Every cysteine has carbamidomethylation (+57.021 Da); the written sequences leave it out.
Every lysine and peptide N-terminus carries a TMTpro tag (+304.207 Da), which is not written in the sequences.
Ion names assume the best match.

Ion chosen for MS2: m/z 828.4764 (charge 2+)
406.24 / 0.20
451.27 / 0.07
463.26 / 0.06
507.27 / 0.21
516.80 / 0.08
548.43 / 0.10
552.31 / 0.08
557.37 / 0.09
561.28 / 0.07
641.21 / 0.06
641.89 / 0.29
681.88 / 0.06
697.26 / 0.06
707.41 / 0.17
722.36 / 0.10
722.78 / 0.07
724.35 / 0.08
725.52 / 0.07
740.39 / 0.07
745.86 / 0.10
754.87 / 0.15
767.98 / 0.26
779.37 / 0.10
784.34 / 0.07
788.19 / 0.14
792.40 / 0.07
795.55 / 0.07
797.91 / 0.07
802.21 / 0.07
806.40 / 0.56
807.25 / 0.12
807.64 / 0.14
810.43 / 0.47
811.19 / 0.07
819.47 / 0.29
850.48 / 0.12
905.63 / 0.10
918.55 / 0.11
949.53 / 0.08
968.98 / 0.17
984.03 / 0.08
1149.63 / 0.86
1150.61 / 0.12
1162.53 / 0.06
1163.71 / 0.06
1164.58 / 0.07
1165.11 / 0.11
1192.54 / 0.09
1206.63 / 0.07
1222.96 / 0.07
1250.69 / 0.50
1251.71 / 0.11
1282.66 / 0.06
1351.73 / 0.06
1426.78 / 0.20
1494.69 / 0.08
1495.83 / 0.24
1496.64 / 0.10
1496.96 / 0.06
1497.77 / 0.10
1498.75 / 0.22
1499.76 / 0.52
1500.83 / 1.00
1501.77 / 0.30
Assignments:
- 707.41: y(7)
- 806.40: y(8)
- 905.63: y(9)
- 1149.63: y(11)
- 1250.69: y(12)
- 406.24: b(1)
- 507.27: b(2)
- 850.48: b(5)
- 949.53: b(6)
- 1192.54: b(9)
- 819.47: p-H2O++
- 807.25: y(8) isotope
- 1150.61: y(11) isotope
- 1251.71: y(12) isotope
Peptide: TTPFVVTAAAFAR
Conf.: near certain
Modified residues: only the fixed ones | Elemental formula: C71[13C]7H123N17[15N]2O20 | Intensity explained: 34% | Backbone bonds with an ion: 6 of 12 | Protein: Carrier domain-containing protein (KY5_2298c, A0A291Q723) | Protein's organism: Streptomyces formicae | Order not shown by the fragments: P3-F4, T7-A9, A10-R13

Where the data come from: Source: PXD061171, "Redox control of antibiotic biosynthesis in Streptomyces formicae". Sampled organism(s): Streptomyces formicae. Conditions of this sample: material: whole-cell biomass; medium: SFM agar; time: 5 days growth. Cleaved with trypsin. The instrument in this experiment was Orbitrap Eclipse; ions were fragmented by CID. Fragments were measured at unit resolution, so match them within 0.5 m/z.